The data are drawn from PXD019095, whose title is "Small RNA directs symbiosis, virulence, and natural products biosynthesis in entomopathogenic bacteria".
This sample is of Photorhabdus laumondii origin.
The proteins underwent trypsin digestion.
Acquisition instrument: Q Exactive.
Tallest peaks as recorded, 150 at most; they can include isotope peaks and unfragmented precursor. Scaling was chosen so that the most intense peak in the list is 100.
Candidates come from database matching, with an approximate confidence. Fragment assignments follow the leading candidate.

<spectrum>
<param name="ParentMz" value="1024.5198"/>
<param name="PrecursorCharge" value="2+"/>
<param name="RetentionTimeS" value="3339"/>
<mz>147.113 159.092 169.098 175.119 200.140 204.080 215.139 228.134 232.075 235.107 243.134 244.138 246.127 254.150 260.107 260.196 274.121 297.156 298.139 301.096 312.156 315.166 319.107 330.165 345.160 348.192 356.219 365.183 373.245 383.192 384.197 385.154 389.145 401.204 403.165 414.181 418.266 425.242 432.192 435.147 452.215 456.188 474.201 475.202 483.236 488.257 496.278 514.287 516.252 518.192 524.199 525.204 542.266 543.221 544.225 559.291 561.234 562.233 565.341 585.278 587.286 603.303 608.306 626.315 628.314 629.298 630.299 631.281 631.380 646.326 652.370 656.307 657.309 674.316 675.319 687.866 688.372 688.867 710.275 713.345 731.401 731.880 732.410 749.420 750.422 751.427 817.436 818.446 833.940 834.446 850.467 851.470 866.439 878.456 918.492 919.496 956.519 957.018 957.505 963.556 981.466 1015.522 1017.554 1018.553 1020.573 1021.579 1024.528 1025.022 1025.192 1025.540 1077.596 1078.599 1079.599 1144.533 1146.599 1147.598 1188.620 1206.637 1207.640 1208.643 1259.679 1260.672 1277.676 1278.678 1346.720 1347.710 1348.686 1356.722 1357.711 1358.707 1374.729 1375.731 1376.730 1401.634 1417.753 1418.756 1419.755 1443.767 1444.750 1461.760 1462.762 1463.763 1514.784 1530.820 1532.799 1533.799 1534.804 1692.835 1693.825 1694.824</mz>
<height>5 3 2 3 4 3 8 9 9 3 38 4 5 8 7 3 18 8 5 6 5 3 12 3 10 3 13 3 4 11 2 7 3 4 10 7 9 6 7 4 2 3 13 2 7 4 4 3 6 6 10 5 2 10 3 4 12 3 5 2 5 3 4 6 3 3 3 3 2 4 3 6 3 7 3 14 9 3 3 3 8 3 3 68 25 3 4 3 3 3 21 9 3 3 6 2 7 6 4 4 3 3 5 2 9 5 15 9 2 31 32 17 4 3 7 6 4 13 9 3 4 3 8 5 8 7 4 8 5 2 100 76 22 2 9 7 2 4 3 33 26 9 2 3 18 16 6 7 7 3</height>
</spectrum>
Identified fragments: 147.11 (y1); 260.20 (y2); 418.27 (y4); 565.34 (y5); 652.37 (y6); 749.42 (y7); 850.47 (y8); 963.56 (y9); 1020.57 (y10); 1077.60 (y11); 1206.64 (y12); 1277.68 (y13); 1374.73 (y14); 687.87 (y14 2+); 1461.76 (y15); 1532.80 (y16); 1692.84 (y17); 243.13 (b2); 356.22 (b3); 516.25 (b4); 587.29 (b5); 674.32 (b6); 1188.62 (y12-H2O); 1356.72 (y14-H2O); 1514.78 (y16-H2O); 656.31 (b6-H2O); 215.14 (a2); 488.26 (a4); 559.29 (a5); 646.33 (a6); 1015.52 (precursor-H2O 2+); 1024.53 (precursor 2+); 169.10 (PA internal); 204.08 (C(+57.02)A-CO internal); 228.13 (GGL internal); 232.08 (C(+57.02)A internal); 235.11 (SF internal); 246.13 (LC(+57.02)-CO internal); 274.12 (LC(+57.02) internal); 298.14 (PAE internal); 301.10 (C(+57.02)AS-H2O internal); 319.11 (C(+57.02)AS internal); 345.16 (LC(+57.02)A internal); 385.15 (ELC(+57.02)-H2O internal); 403.17 (ELC(+57.02) internal); 432.19 (LC(+57.02)AS internal); 474.20 (ELC(+57.02)A internal); 244.14 (b2 iso1); 475.20 (ELC(+57.02)A internal iso1); 657.31 (b6-H2O iso1); 675.32 (b6 iso1); 688.37 (y14 2+ iso1); 688.87 (y14 2+ iso2); 750.42 (y7 iso1); 751.43 (y7 iso2); 851.47 (y8 iso1); 1021.58 (y10 iso1); 1025.02 (precursor 2+ iso1); 1078.60 (y11 iso1); 1079.60 (y11 iso2); 1207.64 (y12 iso1); 1208.64 (y12 iso2); 1278.68 (y13 iso1); 1357.71 (y14-H2O iso1); 1358.71 (y14-H2O iso2); 1375.73 (y14 iso1); 1376.73 (y14 iso2); 1462.76 (y15 iso1); 1463.76 (y15 iso2); 1533.80 (y16 iso1); 1534.80 (y16 iso2); 1693.83 (y17 iso1); 1694.82 (y17 iso2)
Peptide: IELC(+57.02)ASPAEGGLTPSFGTLK
Confidence in the match: firm, 99%
PTMs: carbamidomethylation on C4 | Elemental formula: C90H146N22O30S | Bond coverage: 17 of 19 | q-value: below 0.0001 | Protein match: PF03932 family protein CutC (cutC, Q7N557) | Protein positions: 25-44 | Taxon: Photorhabdus laumondii | Precursor neutral mass: 2047.025 Da | Order not shown by the fragments: I1-E2, G17-T18